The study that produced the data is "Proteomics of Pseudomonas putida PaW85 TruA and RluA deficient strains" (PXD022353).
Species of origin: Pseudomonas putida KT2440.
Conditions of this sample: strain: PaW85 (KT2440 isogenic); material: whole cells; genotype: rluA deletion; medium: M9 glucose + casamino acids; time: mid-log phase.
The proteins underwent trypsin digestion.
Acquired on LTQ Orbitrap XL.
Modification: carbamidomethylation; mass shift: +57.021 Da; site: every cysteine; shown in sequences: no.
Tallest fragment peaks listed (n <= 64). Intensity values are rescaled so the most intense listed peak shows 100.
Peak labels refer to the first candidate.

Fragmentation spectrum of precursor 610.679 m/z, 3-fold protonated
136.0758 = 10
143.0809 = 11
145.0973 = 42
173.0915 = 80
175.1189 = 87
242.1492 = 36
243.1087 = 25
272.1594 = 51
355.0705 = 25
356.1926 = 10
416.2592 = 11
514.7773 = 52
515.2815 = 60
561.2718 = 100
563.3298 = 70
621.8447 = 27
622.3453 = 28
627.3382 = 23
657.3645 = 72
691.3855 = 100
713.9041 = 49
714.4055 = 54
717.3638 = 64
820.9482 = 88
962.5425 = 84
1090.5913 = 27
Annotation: y5 (691.3855), y14-NH3^2+ (820.9482), y1 (175.1189), y8 (962.5425), b2 (173.0915), y4 (563.3298), b3 (272.1594), a2 (145.0973), LQ internal (242.1492), y9 (1090.5913), QN internal (243.1087), b6 (627.3382), y3 (416.2592), LQN internal (356.1926)
Match: TAVLQNIQGTLQFLQR
ID confidence: near certain
Mods: none | Chemical formula: C81H136N24O24 | Calculated mass: 1829.0159 Da | Share of listed intensity explained: 57% | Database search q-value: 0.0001 | Measured neutral mass: 1829.015 Da